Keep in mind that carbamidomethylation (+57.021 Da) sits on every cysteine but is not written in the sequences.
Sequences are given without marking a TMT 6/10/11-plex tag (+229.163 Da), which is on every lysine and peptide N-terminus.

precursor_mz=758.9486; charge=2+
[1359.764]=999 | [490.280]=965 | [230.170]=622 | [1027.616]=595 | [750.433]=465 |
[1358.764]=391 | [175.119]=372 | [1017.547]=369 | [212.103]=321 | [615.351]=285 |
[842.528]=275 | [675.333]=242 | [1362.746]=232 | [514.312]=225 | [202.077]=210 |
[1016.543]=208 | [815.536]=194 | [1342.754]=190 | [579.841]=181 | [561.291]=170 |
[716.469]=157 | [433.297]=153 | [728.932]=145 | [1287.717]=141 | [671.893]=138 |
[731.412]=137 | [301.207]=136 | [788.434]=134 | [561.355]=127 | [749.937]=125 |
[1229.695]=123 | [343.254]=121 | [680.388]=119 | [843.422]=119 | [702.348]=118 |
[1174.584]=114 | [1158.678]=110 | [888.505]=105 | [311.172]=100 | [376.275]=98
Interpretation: EKVPDMAIR
Probability: 0.99
Close rivals: none
Chemical formula: C61[13C]8H119N15[15N]2O18S
Calculated monoisotopic mass: 1515.8849 Da
Mass error: -1.5 ppm
Explained intensity: 43%
Backbone bonds with an ion: 5 of 8
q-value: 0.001
Neutral mass: 1515.883 Da
Order not shown by the fragments: E1-K2, P4-D5, M6-A7
Peak labels: 175.119 -> y1, 230.170 -> tag ion, 490.280 -> y4, 514.312 -> b5 2+, 615.351 -> b7 2+, 671.893 -> b8 2+, 716.469 -> b2, 749.937 -> precursor-H2O 2+, 750.433 -> precursor-NH3 2+, 815.536 -> b3, 1027.616 -> b5, 1229.695 -> b7

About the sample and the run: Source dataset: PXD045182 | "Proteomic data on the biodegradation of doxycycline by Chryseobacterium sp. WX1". Derived from Chryseobacterium sp. P567. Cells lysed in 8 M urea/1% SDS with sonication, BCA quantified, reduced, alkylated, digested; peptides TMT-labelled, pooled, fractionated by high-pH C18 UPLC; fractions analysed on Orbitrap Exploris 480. Recorded for this sample: strain: WX1; material: cells; time: 24 h; medium: doxycycline degradation medium. Digestion: trypsin. Peptides were fragmented with HCD and the spectra were recorded on Orbitrap Exploris 480.